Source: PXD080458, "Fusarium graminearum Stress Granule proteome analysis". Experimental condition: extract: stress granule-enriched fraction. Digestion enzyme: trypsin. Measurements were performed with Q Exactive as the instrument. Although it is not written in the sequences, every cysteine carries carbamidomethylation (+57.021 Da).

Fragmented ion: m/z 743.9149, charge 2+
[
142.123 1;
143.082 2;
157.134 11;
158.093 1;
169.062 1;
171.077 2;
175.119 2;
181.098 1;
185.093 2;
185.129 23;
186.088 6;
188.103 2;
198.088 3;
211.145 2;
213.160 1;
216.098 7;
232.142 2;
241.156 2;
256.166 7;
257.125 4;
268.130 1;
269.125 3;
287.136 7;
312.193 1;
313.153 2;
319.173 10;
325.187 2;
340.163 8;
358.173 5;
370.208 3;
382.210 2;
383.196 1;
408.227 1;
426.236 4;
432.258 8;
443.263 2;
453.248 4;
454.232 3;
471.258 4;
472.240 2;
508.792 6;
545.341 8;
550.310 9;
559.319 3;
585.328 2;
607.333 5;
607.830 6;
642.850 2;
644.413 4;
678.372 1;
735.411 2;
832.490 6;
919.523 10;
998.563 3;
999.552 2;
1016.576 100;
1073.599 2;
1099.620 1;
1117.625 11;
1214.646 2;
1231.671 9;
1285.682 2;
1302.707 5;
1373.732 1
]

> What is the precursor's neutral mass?
With 1.00728 as the proton mass, (m/z − 1.00728) × 2 = 1485.815 Da.

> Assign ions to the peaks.
175.119,y1
232.142,y2
319.173,y3
432.258,y4
545.341,y5
644.413,y6
832.490,y8
919.523,y9
1016.576,y10
508.792,y10^2+
1117.625,y11
559.319,y11^2+
1231.671,y12
1302.707,y13
1373.732,y14
185.129,b2
256.166,b3
370.208,b4
471.258,b5
158.093,y1-17
998.563,y10-18
999.552,y10-17
1099.620,y11-18
550.310,y11-18^2+
1214.646,y12-17
607.333,y12-18^2+
607.830,y12-17^2+
1285.682,y13-17
642.850,y13-18^2+
678.372,y14-18^2+
453.248,b5-18
454.232,b5-17
157.134,a2
443.263,a5
735.411,parent-17^2+
143.082,internal-AA
185.093,internal-PS
186.088,internal-AN
188.103,internal-NT-28
198.088,internal-NT-18
213.160,internal-VI
216.098,internal-NT
257.125,internal-AAN
269.125,internal-ANT-18
287.136,internal-ANT
313.153,internal-NTP
358.173,internal-AANT
472.240,internal-PSSTV
585.328,internal-PSSTVI

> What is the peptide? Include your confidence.
IAANTPSSTVIISGR
Posterior probability: 99%

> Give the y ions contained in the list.
y1, y2, y3, y4, y5, y6, y8, y9, y10, y11, y12, y13 and y14.